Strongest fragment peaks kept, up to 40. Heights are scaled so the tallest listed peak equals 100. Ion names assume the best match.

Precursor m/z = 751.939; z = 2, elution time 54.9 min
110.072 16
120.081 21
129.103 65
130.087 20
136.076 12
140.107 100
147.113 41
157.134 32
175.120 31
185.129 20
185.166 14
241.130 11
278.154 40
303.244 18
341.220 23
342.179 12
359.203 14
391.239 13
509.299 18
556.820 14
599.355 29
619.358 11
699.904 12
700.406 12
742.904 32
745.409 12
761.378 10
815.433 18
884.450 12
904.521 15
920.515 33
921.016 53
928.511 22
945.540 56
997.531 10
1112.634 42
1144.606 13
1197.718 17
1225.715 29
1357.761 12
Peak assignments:
y1 +K 147.11
y2 +M 278.15
y3 +I 391.24
y7 904.52
b5 599.36
b7 +SE 815.43
b8 +I 928.51
b9 +K[Propionyl] 1112.63
b9^2 556.82
b10 +I 1225.72
y1-H2O 129.10
y1-NH3 130.09
b2-NH3 241.13
a10 1197.72
Candidates: {"TRLLDSEIK[Propionyl]IMK": "90%"}
Explained intensity: 38% | Bond coverage: 6 of 11 | Protein match: 26S proteasome regulatory subunit 6A (PSMC3, P17980) | Location: 45-56 | Organism: Homo sapiens | Observed mass: 1501.863 Da | Residues the ladder does not order: T1-D5, S6-E7

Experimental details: Species of origin: Homo sapiens. Recorded for this sample: strain: U2OS; material: cells (histone gel bands from total extract). Proteolytic enzyme: trypsin. Acquisition details: instrument Q Exactive HF, fragmentation HCD.